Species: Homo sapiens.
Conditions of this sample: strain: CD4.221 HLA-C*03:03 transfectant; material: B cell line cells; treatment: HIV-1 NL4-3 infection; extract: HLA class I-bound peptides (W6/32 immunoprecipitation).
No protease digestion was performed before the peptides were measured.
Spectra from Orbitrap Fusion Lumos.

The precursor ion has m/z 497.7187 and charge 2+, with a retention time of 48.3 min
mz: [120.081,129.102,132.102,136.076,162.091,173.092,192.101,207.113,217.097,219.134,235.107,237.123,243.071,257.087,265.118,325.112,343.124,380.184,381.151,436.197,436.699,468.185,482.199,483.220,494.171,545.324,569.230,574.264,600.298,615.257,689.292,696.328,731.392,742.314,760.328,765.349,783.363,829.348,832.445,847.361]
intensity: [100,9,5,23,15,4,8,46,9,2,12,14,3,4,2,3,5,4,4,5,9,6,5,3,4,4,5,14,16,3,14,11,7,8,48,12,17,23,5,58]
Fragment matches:
  120.081 imm(F)
  132.102 y1
  207.113 a2
  217.097 b2-H2O
  235.107 b2
  380.184 y3
  381.151 internal ADGH
  574.264 y5
  615.257 b6
  689.292 y6
  696.328 y7-CH4SO
  742.314 y7-H2O
  760.328 y7
  783.363 y8-CH4SO
  829.348 y8-H2O
  847.361 y8
Possible identities:
- FSADGHTM[Oxidation]L (0.99)
Formula: C42H63N11O15S; Explained intensity: 68%; Cleavages seen: 6 of 8; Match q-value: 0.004; Protein match: Transducin beta-like protein 3 (TBL3, Q12788); Residues: 203-211; Protein's organism: Homo sapiens; Order not shown by the fragments: G5-H6, T7-M8